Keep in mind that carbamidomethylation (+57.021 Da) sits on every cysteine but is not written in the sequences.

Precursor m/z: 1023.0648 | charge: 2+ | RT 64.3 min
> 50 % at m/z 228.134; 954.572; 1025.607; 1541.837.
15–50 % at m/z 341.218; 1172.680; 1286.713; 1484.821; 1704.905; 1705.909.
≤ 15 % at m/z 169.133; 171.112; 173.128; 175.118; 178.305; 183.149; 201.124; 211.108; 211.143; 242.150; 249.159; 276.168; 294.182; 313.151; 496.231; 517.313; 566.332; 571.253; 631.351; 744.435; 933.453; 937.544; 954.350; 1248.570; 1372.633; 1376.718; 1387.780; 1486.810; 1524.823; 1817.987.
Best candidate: VQLYGPTNFAPIINQITR
Conf.: high
Modifications: none | Chemical formula: C94H149N25O26 | Calculated monoisotopic mass: 2044.1106 Da | Precursor error: +2.2 ppm | Matched intensity: 83% | Backbone bonds with an ion: 13 of 17 | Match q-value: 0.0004 | Measured neutral mass: 2044.115 Da | Order not shown by the fragments: V1-Q2, P6-T7, P11-I12, Q15-I16
Fragment ions:
mz,ion
175.118,y1
183.149,int. PI-CO
211.108,b2-NH3
211.143,int. PI
228.134,b2
242.150,int. QL
276.168,y2
313.151,int. PTN
341.218,b3
517.313,y4
566.332,int. PIINQ
631.351,y5
744.435,y6
937.544,y8-NH3
954.572,y8
1025.607,y9
1172.680,y10
1286.713,y11
1484.821,y13
1524.823,y14-NH3
1541.837,y14
1704.905,y15
1705.909,y15 isotope
1817.987,y16

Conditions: The enzyme used for digestion was trypsin. MS instrument: Orbitrap Fusion Lumos.